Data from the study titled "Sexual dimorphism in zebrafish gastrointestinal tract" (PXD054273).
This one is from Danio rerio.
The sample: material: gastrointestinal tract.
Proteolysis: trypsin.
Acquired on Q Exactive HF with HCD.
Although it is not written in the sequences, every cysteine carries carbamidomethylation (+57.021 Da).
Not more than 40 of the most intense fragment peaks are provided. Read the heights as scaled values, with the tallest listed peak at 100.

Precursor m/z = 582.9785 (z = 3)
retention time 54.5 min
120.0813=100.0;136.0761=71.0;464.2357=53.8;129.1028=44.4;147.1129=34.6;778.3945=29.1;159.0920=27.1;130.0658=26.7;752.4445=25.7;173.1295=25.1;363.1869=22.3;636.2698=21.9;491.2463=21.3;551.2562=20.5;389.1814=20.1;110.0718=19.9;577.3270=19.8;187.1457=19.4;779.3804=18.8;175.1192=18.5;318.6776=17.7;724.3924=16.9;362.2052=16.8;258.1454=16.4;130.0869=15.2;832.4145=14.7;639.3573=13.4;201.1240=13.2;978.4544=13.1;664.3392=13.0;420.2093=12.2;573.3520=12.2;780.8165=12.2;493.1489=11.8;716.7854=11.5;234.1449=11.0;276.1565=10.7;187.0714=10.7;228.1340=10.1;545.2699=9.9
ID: KINPWLYNNLEGASK [confident]
Calculated mass: 1745.9101 Da
Precursor mass error: +2.1 ppm
Cleavages seen: 7 of 14
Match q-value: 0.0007
Neutral mass: 1745.914 Da
Order taken from the database: K1-W5, N8-L10, G12-A13
Matched peaks: 129.1028 y1-18; 130.0869 y1-17; 136.0761 imm(Y); 147.1129 y1; 159.0920 imm(W); 234.1449 y2; 362.2052 y4; 491.2463 y5; 639.3573 b5; 752.4445 b6; 832.4145 y8; 978.4544 y9-17